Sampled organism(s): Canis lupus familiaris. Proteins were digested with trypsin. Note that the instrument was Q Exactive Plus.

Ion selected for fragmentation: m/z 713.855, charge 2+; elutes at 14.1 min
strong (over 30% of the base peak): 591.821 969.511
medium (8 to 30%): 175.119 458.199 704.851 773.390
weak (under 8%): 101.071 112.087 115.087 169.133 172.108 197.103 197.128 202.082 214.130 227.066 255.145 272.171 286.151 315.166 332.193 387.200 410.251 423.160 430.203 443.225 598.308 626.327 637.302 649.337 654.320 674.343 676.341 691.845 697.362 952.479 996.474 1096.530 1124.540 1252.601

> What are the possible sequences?
EDGRPVPGSTQQR - high, 99%

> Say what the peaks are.
101.07 is immonium Q; 112.09 is immonium R-NH3; 169.13 is internal PV-CO; 175.12 is y1; 197.13 is internal PV; 214.13 is internal GR; 227.07 is b2-H2O; 286.15 is y2-NH3; 387.20 is y7^2+; 410.25 is internal GRPV; 430.20 is a4; 458.20 is b4; 591.82 is y11^2+; 626.33 is a6; 649.34 is y12^2+; 654.32 is b6; 676.34 is y6; 704.85 is precursor-H2O^2+; 773.39 is y7; 952.48 is y9-NH3; 969.51 is y9; 996.47 is b10; 1124.54 is b11; 1252.60 is b12

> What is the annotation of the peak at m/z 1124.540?
At m/z 1124.540 the ion is b11, which denotes the first 11 residues (EDGRPVPGSTQ), charge 1+.

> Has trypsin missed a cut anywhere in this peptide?
None were missed.

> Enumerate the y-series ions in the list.
y1, y6, y7, y9, y11 and y12.

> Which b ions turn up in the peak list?
b4, b6, b10, b11 and b12.